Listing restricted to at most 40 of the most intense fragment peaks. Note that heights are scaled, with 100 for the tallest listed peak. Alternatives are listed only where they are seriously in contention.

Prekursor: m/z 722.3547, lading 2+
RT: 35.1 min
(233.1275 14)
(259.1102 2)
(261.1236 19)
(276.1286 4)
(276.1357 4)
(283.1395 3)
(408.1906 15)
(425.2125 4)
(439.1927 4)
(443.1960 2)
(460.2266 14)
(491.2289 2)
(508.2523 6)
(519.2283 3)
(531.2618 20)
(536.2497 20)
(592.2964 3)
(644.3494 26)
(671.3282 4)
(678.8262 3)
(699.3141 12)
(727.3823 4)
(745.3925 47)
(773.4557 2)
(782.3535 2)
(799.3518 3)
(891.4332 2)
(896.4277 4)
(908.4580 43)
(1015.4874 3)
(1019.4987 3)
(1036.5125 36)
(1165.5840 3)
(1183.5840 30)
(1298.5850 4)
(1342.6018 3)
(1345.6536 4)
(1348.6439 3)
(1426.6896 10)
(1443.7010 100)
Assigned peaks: {"y5": 460.2266, "y6 +A": 531.2618, "y7 +L": 644.3494, "y8 +T": 745.3925, "y9 +Y": 908.4580, "y10 +Q": 1036.5125, "y11 +F": 1183.5840, "y11^2": 592.2964, "b2 +PY": 261.1236, "b3 +F": 408.1906, "b4 +Q": 536.2497, "b5 +Y": 699.3141, "y5-NH3": 443.1960, "y8-H2O": 727.3823, "y9-NH3": 891.4332, "y10-NH3": 1019.4987, "y11-H2O": 1165.5840, "b4-NH3": 519.2283, "b6-H2O": 782.3535, "b7-NH3": 896.4277, "a2": 233.1275, "a4": 508.2523, "prec": 1443.7010, "internal-FQ": 276.1357}
Proposed sequence: PYFQYTLANGGGR
How sure: 0.99
Lower-ranked matches: none in contention
Matched intensity: 88%
Bonds covered: 7 of 12
From protein: TonB-dependent receptor (CCNA_00210, A0A0H3C4Q2)
Position in protein: 328-340
Neutral mass: 1442.695 Da
Specificity: one end was not made by the enzyme
Residues whose order the peaks leave open: P1-Y2, N9-R13

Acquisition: The origin of the sample is Caulobacter vibrioides NA1000. Sample details: strain: NA1000; material: whole cells. Peptides were produced with trypsin as the protease. Analysis was carried out on timsTOF Pro.